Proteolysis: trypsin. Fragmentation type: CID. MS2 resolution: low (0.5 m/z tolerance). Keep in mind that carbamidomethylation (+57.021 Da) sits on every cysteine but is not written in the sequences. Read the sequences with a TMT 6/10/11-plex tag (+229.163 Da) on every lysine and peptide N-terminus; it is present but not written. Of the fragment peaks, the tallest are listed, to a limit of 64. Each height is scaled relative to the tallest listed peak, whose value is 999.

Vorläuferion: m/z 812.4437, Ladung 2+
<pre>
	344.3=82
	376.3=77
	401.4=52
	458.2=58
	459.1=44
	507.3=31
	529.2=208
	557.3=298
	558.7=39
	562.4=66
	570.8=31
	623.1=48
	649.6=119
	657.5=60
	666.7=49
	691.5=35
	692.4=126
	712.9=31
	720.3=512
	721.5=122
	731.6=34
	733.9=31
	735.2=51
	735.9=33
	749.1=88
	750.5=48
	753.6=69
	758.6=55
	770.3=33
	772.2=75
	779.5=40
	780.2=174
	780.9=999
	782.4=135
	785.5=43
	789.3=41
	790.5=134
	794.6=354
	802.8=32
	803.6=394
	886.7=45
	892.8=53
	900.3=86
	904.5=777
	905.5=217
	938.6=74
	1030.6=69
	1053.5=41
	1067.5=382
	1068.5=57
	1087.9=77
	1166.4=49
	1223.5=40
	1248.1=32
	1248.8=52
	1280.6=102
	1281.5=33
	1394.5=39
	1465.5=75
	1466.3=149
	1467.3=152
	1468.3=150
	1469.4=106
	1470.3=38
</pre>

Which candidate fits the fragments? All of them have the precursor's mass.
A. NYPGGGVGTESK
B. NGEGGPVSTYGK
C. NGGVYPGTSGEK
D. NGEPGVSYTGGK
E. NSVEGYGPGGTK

The answer is C. Per candidate, the matched b and y ions number 6 for A, 6 for B, 15 for C, 6 for D and 4 for E.

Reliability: 0.99
Identified fragments:
376.3  y1 +K
562.4  y3 +GE
649.6  y4 +S
750.5  y5 +T
904.5  y7 +PG
1067.5  y8 +Y
1223.5  y10 +GV
1280.6  y11 +G
344.3  b1 +N
401.4  b2 +G
458.2  b3 +G
557.3  b4 +V
720.3  b5 +Y
1248.8  b11
790.5  y6-NH3
529.2  a4
692.4  a5
803.6  prec-H2O++
905.5  y7 iso1
1068.5  y8 iso1
1281.5  y11 iso1